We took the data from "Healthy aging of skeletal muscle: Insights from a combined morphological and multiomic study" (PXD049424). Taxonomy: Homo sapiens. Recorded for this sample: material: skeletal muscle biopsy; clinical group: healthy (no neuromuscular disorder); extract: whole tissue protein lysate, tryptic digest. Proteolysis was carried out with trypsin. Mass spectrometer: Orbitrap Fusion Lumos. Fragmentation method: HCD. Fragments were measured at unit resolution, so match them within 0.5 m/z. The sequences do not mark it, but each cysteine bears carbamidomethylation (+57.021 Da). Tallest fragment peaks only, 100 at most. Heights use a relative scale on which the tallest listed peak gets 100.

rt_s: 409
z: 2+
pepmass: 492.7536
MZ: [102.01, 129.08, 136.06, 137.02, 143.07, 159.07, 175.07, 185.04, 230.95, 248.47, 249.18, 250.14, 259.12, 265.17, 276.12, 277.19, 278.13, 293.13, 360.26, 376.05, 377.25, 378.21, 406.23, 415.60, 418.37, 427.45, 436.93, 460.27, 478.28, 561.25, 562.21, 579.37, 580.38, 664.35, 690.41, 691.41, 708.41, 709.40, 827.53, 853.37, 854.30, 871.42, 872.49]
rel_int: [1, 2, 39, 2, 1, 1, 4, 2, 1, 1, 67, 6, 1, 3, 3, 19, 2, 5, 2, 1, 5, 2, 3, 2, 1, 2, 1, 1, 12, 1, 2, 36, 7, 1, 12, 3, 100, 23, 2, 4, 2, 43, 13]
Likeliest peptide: IYETTTTR
ID confidence: high, 99%
Modifications: none
Theoretical neutral mass: 983.4924 Da
Cleavages seen: 7 of 7
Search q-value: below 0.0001
Source protein: Nebulin (NEB, P20929)
Position in protein: 31-38
Species: Homo sapiens
Precursor neutral mass: 983.493 Da
Fragment ions:
- y6, 708.41
- a2, 249.18
- y7, 871.42
- Y immonium, 136.06
- y5, 579.37
- b6, 709.40
- b2, 277.19
- y7 M+1, 872.49
- y6-H2O, 690.41
- y4, 478.28
- y3, 377.25
- y7-H2O, 853.37
- y1, 175.07
- b3, 406.23
- y2, 276.12
- y7-H2O M+1, 854.30